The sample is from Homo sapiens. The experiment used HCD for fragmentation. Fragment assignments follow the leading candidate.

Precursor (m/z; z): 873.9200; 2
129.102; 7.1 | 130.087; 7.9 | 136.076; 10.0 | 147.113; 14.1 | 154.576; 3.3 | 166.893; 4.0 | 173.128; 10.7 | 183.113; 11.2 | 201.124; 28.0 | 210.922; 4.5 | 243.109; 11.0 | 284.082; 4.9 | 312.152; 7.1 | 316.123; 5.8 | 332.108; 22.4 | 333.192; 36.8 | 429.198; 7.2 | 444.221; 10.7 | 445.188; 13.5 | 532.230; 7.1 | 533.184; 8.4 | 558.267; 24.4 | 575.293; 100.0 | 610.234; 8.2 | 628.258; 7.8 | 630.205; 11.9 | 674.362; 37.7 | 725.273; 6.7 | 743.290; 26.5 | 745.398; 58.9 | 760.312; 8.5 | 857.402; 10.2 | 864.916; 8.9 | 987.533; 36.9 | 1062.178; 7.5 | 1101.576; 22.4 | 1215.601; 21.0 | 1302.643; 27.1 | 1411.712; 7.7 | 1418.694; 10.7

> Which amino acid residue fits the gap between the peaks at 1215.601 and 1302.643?
The interval measures 87.042 and matches serine (S), residue mass 87.032.

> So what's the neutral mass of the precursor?
The calculation (m/z − 1.00728) × 2 returns 1745.825 Da.

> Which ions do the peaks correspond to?
147.113: y1+ +K
333.192: y2+ +W
575.293: y4+ +NQ
674.362: y5+ +V
745.398: y6+ +A
987.533: y8+ +IE
1101.576: y9+ +N
1215.601: y10+ +N
1302.643: y11+ +S
201.124: b2+ +IS
445.188: b4+ +ED
532.230: b5+ +S
760.312: b7+ +NN
129.102: y1-H2O+
130.087: y1-NH3+
444.221: y3-NH3+
558.267: y4-NH3+
183.113: b2-H2O+
312.152: b3-H2O+
628.258: b6-H2O+
743.290: b7-NH3+
173.128: a2+
864.916: precursor-H2O++
243.109: internal NQ
316.123: internal SNN
332.108: internal SED

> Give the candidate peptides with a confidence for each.
ISEDSNNIEAVNQWK
Chance of being right: 99%

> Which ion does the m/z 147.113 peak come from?
The peak at m/z 147.113 comes from y1+, that is, the last residue (K), charge 1+.

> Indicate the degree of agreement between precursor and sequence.
The deviation from the calculated m/z of 873.9183 is +1.9 ppm.